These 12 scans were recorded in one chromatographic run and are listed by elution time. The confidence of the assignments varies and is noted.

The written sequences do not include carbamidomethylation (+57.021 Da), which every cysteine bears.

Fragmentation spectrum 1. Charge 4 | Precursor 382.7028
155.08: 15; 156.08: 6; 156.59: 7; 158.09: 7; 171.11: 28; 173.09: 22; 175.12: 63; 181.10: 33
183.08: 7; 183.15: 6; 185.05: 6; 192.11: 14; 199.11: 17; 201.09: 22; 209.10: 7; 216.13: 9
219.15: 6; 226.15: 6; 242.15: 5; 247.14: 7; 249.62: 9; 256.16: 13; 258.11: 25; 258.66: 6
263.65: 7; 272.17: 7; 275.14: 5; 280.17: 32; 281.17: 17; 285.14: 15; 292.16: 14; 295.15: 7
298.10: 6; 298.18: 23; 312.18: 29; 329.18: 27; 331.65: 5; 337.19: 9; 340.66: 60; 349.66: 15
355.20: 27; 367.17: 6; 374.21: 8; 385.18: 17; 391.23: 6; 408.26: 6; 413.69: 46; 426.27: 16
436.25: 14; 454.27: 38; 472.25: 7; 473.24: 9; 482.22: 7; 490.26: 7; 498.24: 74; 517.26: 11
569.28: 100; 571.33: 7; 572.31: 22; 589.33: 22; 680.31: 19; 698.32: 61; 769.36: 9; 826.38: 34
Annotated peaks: y1 +R (175.12) | y2 +H (312.18) | y2(2+) (156.59) | y3(2+) +A (192.11) | y4 +D (498.24) | y4(2+) (249.62) | y5 +A (569.28) | y5(2+) (285.14) | y6 +E (698.32) | y6(2+) (349.66) | y7 +A (769.36) | y7(2+) (385.18) | y8 +G (826.38) | y8(2+) (413.69) | b2 +YK (292.16) | b4 +PT (490.26) | b5 +V (589.33) | y1-17 (158.09) | y2-17 (295.15) | y6-18 (680.31) | y6-18(2+) (340.66) | b2-17 (275.14) | b4-18 (472.25) | b4-17 (473.24) | b5-18 (571.33) | b5-17 (572.31) | int IG (171.11) | int AE-28 (173.09) | int PT-18 (181.10) | int AE-18 (183.08) | int PT (199.11) | int AE (201.09) | int AH (209.10) | int KP (226.15) | int IGA (242.15) | int GAE (258.11) | int PTV-18 (280.17) | int PTV (298.18) | int KPTV (426.27)
Candidates, best first:
  YKPTVIGAEADAHR (99%)
Chemical formula: C67H106N20O21; Calculated mass: 1526.7841 Da; Mass error: -1.3 ppm; Cleavages seen: 11 of 13; From protein: Hydroxyacylglutathione hydrolase (gloB, Q5LNN5); Organism: Ruegeria pomeroyi; Residues the ladder does not order: Y1-K2, P3-T4

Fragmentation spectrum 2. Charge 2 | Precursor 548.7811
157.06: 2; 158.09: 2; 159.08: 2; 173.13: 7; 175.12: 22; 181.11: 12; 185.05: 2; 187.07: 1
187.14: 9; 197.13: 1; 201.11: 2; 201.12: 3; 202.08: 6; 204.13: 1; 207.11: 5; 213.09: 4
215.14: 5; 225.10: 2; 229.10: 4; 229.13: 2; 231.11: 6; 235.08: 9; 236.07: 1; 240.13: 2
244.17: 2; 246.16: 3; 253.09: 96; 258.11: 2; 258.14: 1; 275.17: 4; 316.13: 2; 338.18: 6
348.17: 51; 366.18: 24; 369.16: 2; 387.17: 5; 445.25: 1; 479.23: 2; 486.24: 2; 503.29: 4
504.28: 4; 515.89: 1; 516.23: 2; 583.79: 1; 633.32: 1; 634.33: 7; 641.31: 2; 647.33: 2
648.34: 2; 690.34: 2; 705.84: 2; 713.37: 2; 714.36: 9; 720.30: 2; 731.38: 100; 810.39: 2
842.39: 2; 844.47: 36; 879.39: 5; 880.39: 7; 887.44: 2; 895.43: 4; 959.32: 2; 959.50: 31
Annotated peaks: y1 +R (175.12) | y2 +A (246.16) | y5 +SAV (503.29) | y6 +M (634.33) | y7 +P (731.38) | y8 +I (844.47) | y9 +D (959.50) | b2 +HD (253.09) | b3 +I (366.18) | y1-17 (158.09) | y2-17 (229.13) | y7-18 (713.37) | y7-17 (714.36) | b2-18 (235.08) | b3-18 (348.17) | a2 (225.10) | a3 (338.18) | int SA (159.08) | int PM-28 (201.11) | int PM (229.10) | int SAV-18 (240.13) | int SAV (258.14) | int PMS (316.13) | int PMSA (387.17) | int PMSAV (486.24)
Candidates, best first:
  HDIPMSAVAR (99%)
Chemical formula: C46H77N15O14S; Calculated mass: 1095.5495 Da; Mass error: -1.7 ppm; Cleavages seen: 7 of 9; From protein: Penicillin-binding protein 2 (pbpA, Q5LWC5); Organism: Ruegeria pomeroyi; Residues the ladder does not order: S6-V8

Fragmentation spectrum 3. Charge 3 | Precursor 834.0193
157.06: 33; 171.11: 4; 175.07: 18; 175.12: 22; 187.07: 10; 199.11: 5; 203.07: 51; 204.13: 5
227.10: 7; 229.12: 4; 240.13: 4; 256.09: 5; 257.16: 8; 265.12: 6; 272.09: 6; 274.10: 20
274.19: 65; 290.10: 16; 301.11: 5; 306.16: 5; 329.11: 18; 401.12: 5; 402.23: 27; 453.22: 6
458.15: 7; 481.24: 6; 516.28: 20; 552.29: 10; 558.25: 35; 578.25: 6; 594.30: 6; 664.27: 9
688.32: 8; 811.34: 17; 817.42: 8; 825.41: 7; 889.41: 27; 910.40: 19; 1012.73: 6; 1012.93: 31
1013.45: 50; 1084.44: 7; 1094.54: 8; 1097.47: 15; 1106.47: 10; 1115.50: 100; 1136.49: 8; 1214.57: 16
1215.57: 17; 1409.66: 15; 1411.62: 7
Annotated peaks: y4 (402.23) | y5 +N (516.28) | y7 +GD (688.32) | y9 +SN (889.41) | y11 +PE (1115.50) | y11(2+) (558.25) | y12 +V (1214.57) | b2 +SD (203.07) | b3 +S (290.10) | y11-18 (1097.47) | b3-18 (272.09) | b4-18 (329.11) | b5-18 (458.15) | a2 (175.07) | int GE (187.07) | int PE-28 (199.11) | int PE (227.10) | int SGE-18 (256.09) | int SGE (274.10) | int GEGG (301.11) | int PAH (306.16) | int PAHF (453.22) | int PAHFV (552.29) | y12 iso1 (1215.57)
Candidates, best first:
  SDSGEGGEDPAHFVPESNGDNPSAK (90%)
Chemical formula: C102H150N30O44; Calculated mass: 2499.0422 Da; Mass error: -2.5 ppm; Cleavages seen: 8 of 24; From protein: Glutamate synthase [NADPH] large chain (gltB, Q5LLZ6); Organism: Ruegeria pomeroyi; Residues the ladder does not order: S1-D2, G4-F13, P15-E16, S17-N18, G19-D20, P22-K25

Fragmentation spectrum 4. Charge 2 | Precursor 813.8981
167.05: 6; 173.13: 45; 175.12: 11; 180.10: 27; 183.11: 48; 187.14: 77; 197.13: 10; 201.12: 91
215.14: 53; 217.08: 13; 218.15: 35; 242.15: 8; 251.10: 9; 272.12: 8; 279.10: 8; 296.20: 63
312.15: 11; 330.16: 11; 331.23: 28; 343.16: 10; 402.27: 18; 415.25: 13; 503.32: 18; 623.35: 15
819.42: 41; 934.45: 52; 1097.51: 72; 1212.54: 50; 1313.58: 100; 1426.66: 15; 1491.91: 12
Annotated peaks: y2 +AK (218.15) | y3 +L (331.23) | y4 +A (402.27) | y5 +T (503.32) | y8 +SND (819.42) | y9 +D (934.45) | y10 +Y (1097.51) | y11 +D (1212.54) | y12 +T (1313.58) | y13 +I (1426.66) | b2 +VT (201.12) | b4 +IT (415.25) | b2-18 (183.11) | b3-18 (296.20) | a2 (173.13) | int TI-28 (187.14) | int TI-18 (197.13) | int TI (215.14) | int TD (217.08) | int DY-28 (251.10) | int DY (279.10) | int ITD-18 (312.15) | int ITD (330.16)
Candidates, best first:
  VTITDYDSNDTALAK (99%)
Chemical formula: C69H111N17O28; Calculated mass: 1625.7784 Da; Mass error: +2.0 ppm; Cleavages seen: 10 of 14; From protein: Putrescine-binding periplasmic protein (potD, Q5LT08); Organism: Ruegeria pomeroyi; Residues the ladder does not order: V1-T2, S8-D10, A14-K15

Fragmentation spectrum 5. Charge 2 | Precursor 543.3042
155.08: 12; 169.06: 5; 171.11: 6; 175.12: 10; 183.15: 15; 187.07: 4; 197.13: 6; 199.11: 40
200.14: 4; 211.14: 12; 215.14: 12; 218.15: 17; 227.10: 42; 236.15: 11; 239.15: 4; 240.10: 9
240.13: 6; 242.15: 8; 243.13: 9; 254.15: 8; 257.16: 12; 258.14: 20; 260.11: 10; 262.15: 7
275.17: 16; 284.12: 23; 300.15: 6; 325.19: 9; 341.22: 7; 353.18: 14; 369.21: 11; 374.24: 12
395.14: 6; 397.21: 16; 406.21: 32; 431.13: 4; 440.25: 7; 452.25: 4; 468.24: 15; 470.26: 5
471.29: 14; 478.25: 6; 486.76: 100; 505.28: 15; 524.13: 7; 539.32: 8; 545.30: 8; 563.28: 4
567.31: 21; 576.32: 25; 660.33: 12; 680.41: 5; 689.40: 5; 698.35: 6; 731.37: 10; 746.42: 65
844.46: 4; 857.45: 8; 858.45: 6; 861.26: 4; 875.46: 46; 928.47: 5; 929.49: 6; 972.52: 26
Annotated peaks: y2 +QK (275.17) | y3 +M (406.21) | y4 +V (505.28) | y5 +A (576.32) | y6 +L (689.40) | y7 +G (746.42) | y8 +E (875.46) | y9 +P (972.52) | y9(2+) (486.76) | b2 +IP (211.14) | b4 +EG (397.21) | y2-18 (257.16) | y2-17 (258.14) | y8-18 (857.45) | y9-17(2+) (478.25) | a2 (183.15) | a4 (369.21) | int EG-18 (169.06) | int GL (171.11) | int EG (187.07) | int PE-28 (199.11) | int PE (227.10) | int GLA (242.15) | int MQ (260.11) | int PEG (284.12) | int EGL (300.15) | int GLAV (341.22) | int PEGLA (468.24) | int PEGLAV (567.31)
Candidates, best first:
  IPEGLAVMQK (99%)
Chemical formula: C48H84N12O14S; Calculated mass: 1084.5951 Da; Mass error: -1.1 ppm; Cleavages seen: 8 of 9; From protein: D-isomer specific 2-hydroxyacid dehydrogenase family protein (SPO0632, Q5LVR8); Organism: Ruegeria pomeroyi; Residues the ladder does not order: Q9-K10

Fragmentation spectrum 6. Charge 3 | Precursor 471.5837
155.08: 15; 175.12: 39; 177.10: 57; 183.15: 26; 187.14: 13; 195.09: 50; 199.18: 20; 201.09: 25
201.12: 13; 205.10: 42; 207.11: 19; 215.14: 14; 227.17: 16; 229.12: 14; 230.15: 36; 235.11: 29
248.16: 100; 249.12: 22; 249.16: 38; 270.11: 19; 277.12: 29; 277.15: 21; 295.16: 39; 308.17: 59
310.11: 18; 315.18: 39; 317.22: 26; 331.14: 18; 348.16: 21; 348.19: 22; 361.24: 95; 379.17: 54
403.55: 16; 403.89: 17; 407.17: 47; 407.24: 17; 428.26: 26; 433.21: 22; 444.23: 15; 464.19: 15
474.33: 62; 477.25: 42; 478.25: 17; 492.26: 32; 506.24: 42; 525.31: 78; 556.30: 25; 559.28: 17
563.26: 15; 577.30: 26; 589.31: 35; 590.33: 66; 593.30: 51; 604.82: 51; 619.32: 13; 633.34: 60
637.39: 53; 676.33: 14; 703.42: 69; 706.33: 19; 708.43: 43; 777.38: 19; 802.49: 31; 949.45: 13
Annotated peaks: y3 +GIK (317.22) | y4 +C (477.25) | y5 +L (590.33) | y6 +I (703.42) | y7 +V (802.49) | y10(2+) +GDH (556.30) | y11(2+) +P (604.82) | y11(3+) (403.55) | y12(2+) +G (633.34) | b2 +FG (205.10) | a2 (177.10) | int PGD (270.11) | int GDH (310.11) | int LCG (331.14) | int PGDH (407.17) | int ILCG (444.23) | int PGDHV (506.24) | int PGDHVI (619.32) | y11(3+) iso1 (403.89)
Candidates, best first:
  FGPGDHVILCGIK (99%)
Chemical formula: C64H101N17O17S; Calculated mass: 1411.7282 Da; Mass error: +0.8 ppm; Cleavages seen: 8 of 12; From protein: Bifunctional enzyme IspD/IspF (ispDF, Q5LRN5); Organism: Ruegeria pomeroyi; Residues the ladder does not order: G4-H6, G11-K13

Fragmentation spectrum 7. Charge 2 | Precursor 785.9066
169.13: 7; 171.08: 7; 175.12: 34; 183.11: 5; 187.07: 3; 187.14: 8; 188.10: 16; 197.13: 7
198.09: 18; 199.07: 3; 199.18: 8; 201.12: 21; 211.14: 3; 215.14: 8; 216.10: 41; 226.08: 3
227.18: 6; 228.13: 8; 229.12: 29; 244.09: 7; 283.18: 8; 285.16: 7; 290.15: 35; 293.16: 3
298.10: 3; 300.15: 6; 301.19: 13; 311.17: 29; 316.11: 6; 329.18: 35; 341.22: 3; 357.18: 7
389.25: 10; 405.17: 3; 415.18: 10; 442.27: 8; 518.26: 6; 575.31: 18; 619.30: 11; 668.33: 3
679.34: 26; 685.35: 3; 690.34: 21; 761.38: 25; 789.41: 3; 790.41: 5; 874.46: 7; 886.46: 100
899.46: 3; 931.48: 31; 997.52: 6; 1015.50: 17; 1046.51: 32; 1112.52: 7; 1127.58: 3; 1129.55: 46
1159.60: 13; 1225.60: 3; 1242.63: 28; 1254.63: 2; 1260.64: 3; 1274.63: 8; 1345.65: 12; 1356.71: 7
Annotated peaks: y1 +R (175.12) | y2 +D (290.15) | y3 +D (405.17) | y4 +L (518.26) | y5 +T (619.30) | y6 +A (690.34) | y7 +V (789.41) | y8 +P (886.46) | y9 +E (1015.50) | y10 +N (1129.55) | y11 +L (1242.63) | b2 +NT (216.10) | b3 +L (329.18) | b4 +L (442.27) | b6 +NE (685.35) | y10-17 (1112.52) | y11-17 (1225.60) | b2-18 (198.09) | b2-17 (199.07) | b3-18 (311.17) | b6-17 (668.33) | a2 (188.10) | a3 (301.19) | int PV-28 (169.13) | int TL-28 (187.14) | int PV (197.13) | int LL-28 (199.18) | int LD-28 (201.12) | int TL (215.14) | int NE-18 (226.08) | int LL (227.18) | int LN (228.13) | int LD (229.12) | int NE (244.09) | int LLN (341.22) | int LNE (357.18)
Candidates, best first:
  NTLLNEPVATLDDR (99%)
Chemical formula: C66H111N19O25; Calculated mass: 1569.7999 Da; Mass error: -0.8 ppm; Cleavages seen: 12 of 13; From protein: FAD binding domain protein (SPOA0093, Q5LLD5); Organism: Ruegeria pomeroyi; Residues the ladder does not order: N1-T2

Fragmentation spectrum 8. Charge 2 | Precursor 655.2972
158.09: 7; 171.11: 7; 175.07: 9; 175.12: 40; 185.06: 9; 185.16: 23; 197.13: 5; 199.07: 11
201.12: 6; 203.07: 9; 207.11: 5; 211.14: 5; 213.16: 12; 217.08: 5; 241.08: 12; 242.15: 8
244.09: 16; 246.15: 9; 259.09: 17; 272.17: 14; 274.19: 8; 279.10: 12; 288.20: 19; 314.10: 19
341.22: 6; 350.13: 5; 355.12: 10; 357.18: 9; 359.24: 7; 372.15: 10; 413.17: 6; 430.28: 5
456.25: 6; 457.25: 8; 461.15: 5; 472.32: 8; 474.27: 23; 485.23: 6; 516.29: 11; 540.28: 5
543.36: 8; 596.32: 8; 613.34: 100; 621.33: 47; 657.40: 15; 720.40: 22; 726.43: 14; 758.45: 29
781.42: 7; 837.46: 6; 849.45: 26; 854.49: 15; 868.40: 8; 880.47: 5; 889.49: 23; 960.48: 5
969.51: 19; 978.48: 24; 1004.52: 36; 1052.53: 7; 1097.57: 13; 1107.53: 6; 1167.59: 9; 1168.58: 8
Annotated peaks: y1 +R (175.12) | y2 +L (288.20) | y4 +GE (474.27) | y5 +F (621.33) | y6 +V (720.40) | y7 +E (849.45) | y8 +E (978.48) | y9 +E (1107.53) | b2 +DS (203.07) | b4 +EE (461.15) | y1-17 (158.09) | y8-18 (960.48) | b2-18 (185.06) | b3-18 (314.10) | a2 (175.07)
Candidates, best first:
  DSEEEVFGELR (99%)
Chemical formula: C55H84N14O23; Calculated mass: 1308.5834 Da; Mass error: -2.7 ppm; Cleavages seen: 8 of 10; From protein: Transcriptional regulator, LysR family (SPO1872, Q5LS96); Organism: Ruegeria pomeroyi; Residues the ladder does not order: D1-S2, G8-E9
Looks chimeric with: VLQDQLPPFPR, charge 2, m/z 655.37; its peaks: b2 (213.16) | y2 (272.17) | b3 (341.22) | b4 (456.25) | y4 (516.29) | y5 (613.34) | y6 (726.43) | y7 (854.49) | y8 (969.51) | y9 (1097.57)

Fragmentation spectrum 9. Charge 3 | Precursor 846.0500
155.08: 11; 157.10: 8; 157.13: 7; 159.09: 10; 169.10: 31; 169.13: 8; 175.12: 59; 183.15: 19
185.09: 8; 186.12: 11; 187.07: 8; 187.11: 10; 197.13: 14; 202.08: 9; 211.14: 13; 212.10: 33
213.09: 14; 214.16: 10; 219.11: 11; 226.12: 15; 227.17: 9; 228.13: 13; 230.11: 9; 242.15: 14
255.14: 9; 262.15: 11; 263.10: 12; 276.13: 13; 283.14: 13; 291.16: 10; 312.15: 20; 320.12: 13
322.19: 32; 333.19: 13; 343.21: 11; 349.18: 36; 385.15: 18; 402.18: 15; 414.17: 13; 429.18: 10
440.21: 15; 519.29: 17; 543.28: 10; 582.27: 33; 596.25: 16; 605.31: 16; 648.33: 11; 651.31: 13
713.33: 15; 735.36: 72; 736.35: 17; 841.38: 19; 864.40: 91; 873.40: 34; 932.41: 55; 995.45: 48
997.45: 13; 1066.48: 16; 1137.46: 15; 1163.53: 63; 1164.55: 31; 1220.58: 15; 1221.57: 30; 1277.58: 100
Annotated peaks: y1 +R (175.12) | y2 +S (262.15) | y3 +S (349.18) | y5 +GL (519.29) | y6 +E (648.33) | y7 +S (735.36) | y8 +E (864.40) | y9 +M (995.45) | y10 +A (1066.48) | y11 +P (1163.53) | y11(2+) (582.27) | y12 +G (1220.58) | y13 +G (1277.58) | b2 +QL (242.15) | b3 +C (402.18) | b6 +PDV (713.33) | b7 +Q (841.38) | b3-17 (385.15) | b5-18 (596.25) | a2 (214.16) | int GP (155.08) | int GV (157.10) | int PA (169.10) | int PD-28 (185.09) | int EG (187.07) | int GGP (212.10) | int PD (213.09) | int GPA (226.12) | int VQ (228.13) | int FD (263.10) | int QF (276.13) | int GGPA (283.14) | int PDV (312.15) | int FDG (320.12) | int PAME (429.18) | int PDVQ (440.21)
Candidates, best first:
  QLCPDVQFDGVGGPAMESEGLSSR (99%)
Chemical formula: C105H166N30O39S2; Calculated mass: 2535.1370 Da; Mass error: -3.5 ppm; Cleavages seen: 16 of 23; From protein: Lipid-A-disaccharide synthase (lpxB, Q5LSU1); Organism: Ruegeria pomeroyi; Residues the ladder does not order: Q1-L2, P4-V6, F8-V11, G20-L21

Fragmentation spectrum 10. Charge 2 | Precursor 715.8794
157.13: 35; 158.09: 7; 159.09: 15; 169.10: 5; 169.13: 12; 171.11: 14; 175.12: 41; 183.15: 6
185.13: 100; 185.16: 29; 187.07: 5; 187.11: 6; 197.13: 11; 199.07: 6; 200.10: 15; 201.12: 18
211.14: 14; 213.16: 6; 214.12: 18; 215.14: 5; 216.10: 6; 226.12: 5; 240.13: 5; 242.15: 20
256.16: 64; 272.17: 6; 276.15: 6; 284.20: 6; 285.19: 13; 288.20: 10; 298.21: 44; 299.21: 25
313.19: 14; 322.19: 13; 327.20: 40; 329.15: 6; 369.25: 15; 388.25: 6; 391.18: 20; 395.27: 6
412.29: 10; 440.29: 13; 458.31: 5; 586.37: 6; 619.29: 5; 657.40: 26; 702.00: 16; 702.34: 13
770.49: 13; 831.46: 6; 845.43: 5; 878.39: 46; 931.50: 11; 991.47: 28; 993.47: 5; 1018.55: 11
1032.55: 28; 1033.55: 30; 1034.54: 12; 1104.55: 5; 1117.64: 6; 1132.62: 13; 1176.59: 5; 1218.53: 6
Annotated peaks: y2 +EK (276.15) | y3 +D (391.18) | y5 +EV (619.29) | y8 +GAM (878.39) | y9 +L (991.47) | y10 +I (1104.55) | b2 +IA (185.13) | b3 +A (256.16) | b4 +A (327.20) | b5 +I (440.29) | a2 (157.13) | a4 (299.21) | a5 (412.29) | int AAA (214.12) | int LGA (242.15) | int ILG (284.20) | int AIL (298.21) | int AAIL (369.25)
Candidates, best first:
  IAAAILGAMEVDEK (99%)
Chemical formula: C62H107N15O21S; Calculated mass: 1429.7487 Da; Mass error: -3.1 ppm; Cleavages seen: 8 of 13; From protein: 3-oxoadipate CoA-succinyl transferase, beta subunit (dxnH, Q5LNX0); Organism: Ruegeria pomeroyi; Residues the ladder does not order: I1-A2, G7-M9, E10-V11, E13-K14

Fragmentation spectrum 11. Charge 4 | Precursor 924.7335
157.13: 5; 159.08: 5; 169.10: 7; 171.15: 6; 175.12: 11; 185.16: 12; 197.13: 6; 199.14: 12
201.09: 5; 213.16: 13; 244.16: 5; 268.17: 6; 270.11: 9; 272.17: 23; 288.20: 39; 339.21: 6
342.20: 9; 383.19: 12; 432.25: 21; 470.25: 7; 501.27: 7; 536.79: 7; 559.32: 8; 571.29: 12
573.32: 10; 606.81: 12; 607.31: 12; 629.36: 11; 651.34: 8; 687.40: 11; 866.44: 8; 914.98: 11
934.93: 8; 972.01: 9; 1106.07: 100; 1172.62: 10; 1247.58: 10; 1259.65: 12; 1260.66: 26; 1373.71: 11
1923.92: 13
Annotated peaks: y1 +R (175.12) | y2 +L (288.20) | y4 +RD (559.32) | y16(2+) (914.98) | y20(2+) (1106.07) | b2 +VV (199.14) | y24-17(2+) (1260.66) | b4-18 (339.21) | a2 (171.15) | int AS (159.08) | int IV-28 (185.16) | int AE (201.09) | int IV (213.16) | int IPG (268.17) | int PGD (270.11) | int DIL (342.20) | int PLDG (383.19)
Candidates, best first:
  VVASPLDGYVASAAAIPGDIVAENDILATLDDRDLR (60%)

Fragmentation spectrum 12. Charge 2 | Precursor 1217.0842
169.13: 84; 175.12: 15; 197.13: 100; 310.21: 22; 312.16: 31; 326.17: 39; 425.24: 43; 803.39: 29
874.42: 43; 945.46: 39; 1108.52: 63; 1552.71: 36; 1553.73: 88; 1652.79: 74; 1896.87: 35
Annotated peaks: y1 +R (175.12) | y7 (803.39) | y8 +A (874.42) | y9 +A (945.46) | y10 +Y (1108.52) | y14 (1552.71) | b3 +IDP (326.17) | b4 +V (425.24) | int PV-28 (169.13) | int PV (197.13) | int PVI (310.21) | int DPV (312.16)
Candidates, best first:
  IDPVIEDVEDSLYAAGEAIEER (90%)
Chemical formula: C105H165N25O41; Calculated mass: 2432.1595 Da; Mass error: -2.3 ppm; Cleavages seen: 8 of 21; From protein: DUF1523 domain-containing protein (SPO3320, Q5LN92); Organism: Ruegeria pomeroyi; Residues the ladder does not order: I1-P3, I5-V8, E9-L12, G16-E21

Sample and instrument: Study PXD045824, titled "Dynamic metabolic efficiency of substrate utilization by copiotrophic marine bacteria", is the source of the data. Species listed for the study: Alteromonas macleodii and Ruegeria pomeroyi DSS-3. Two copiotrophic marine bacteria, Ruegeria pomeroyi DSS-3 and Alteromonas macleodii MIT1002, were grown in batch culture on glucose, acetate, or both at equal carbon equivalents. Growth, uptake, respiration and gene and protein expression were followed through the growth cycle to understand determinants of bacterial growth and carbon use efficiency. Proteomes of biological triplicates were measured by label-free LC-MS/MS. Sample conditions: strain: DSS-3; material: cells; medium: acetate. Cleaved with trypsin. Measured on Orbitrap Fusion.